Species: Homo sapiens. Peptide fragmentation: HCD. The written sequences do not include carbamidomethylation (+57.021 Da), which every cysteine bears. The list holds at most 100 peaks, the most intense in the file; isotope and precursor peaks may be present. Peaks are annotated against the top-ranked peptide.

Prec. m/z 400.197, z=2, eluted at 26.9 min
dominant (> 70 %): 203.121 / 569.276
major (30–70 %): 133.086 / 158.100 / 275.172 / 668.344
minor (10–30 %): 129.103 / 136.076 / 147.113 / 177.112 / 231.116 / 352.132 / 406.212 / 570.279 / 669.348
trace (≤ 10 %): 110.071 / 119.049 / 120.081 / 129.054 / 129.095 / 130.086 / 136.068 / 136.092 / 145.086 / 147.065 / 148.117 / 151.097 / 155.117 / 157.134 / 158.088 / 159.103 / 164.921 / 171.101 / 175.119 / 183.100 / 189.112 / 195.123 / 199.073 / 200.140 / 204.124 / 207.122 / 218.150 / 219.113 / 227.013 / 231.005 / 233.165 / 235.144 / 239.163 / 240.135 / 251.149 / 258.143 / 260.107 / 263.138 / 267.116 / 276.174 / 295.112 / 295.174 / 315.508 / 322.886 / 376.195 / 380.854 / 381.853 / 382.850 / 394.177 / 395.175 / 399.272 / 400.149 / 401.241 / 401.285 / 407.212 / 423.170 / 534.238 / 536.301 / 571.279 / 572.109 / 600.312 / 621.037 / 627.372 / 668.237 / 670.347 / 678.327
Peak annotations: y1-H2O = 129.103; y1-NH3 = 130.086; imm. Y = 136.076; y1 = 147.113; y1 isotope = 148.117; y2-H2O = 200.140; a2 = 203.121; a2 isotope = 204.124; y2 = 218.150; b2 = 231.116; internal VY-CO = 235.144; y3-NH3 = 258.143; internal MGA = 260.107; internal VY = 263.138; internal YM-CO = 267.116; y3 = 275.172; y3 isotope = 276.174; internal YM = 295.112; internal YMG = 352.132; b3 = 394.177; y4 = 406.212; y4 isotope = 407.212; internal YMGA = 423.170; y5 = 569.276; y5 isotope = 570.279; y5 2nd isotope = 571.279; y6 = 668.344; y6 isotope = 669.348; y6 2nd isotope = 670.347
Hits:
1. MVYMGAK: 99%
Modified residues: none; Formula: C35H58N8O9S2; Theoretical neutral mass: 798.3768 Da; From protein: Serpin B6 (SERPINB6, P35237); Organism: Homo sapiens; Observed mass: 798.379 Da